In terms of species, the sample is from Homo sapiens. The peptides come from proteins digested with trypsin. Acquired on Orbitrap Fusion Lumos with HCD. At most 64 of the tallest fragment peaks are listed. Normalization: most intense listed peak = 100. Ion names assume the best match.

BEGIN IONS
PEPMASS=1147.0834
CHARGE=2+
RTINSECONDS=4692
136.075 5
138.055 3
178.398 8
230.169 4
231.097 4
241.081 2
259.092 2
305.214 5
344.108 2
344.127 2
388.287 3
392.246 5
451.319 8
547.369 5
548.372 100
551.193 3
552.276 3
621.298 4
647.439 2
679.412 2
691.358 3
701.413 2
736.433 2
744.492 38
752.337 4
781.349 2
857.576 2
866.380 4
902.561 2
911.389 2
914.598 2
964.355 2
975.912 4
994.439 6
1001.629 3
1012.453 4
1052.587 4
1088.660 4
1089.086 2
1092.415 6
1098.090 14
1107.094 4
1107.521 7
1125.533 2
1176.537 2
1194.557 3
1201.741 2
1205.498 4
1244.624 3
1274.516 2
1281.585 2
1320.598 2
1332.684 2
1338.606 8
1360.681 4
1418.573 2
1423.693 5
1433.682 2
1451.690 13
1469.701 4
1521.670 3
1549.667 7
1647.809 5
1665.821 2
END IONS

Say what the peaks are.
451.319 [y1 +K[+304.2071]]; 548.372 [y2 +P]; 647.439 [y3 +V]; 744.492 [y4 +P]; 857.576 [y5 +I]; 914.598 [y6 +G]; 1001.629 [y7 +S]; 1088.660 [y8 +S]; 1201.741 [y9 +L]; 392.246 [b1 +[+304.2071]-S]; 552.276 [b2 +C[+57.0215]]; 964.355 [b5 +S[+79.9663]MN]; 1092.415 [b6 +Q]; 1205.498 [b7 +L]; 1549.667 [b11]; 621.298 [b3-H3PO4]; 752.337 [b4-H3PO4]; 866.380 [b5-H3PO4]; 994.439 [b6-H3PO4]; 1107.521 [b7-H3PO4]; 1194.557 [b8-H3PO4]; 1274.516 [b8-H2O]; 1281.585 [b9-H3PO4]; 1338.606 [b10-H3PO4]; 1418.573 [b10-H2O]; 1451.690 [b11-H3PO4]; 1647.809 [b13-H3PO4]; 1521.670 [a11]; 1098.090 [precursor-H3PO4++]; 305.214 [tag ion]

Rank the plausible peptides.
[+304.2071]-SC[+57.0215]S[+79.9663]MNQLSSGIPVPK[+304.2071]
How sure: 0.99

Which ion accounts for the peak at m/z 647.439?
The peak at m/z 647.439 is assigned to y3, which represents the last 3 residues (VPK), charge 1+.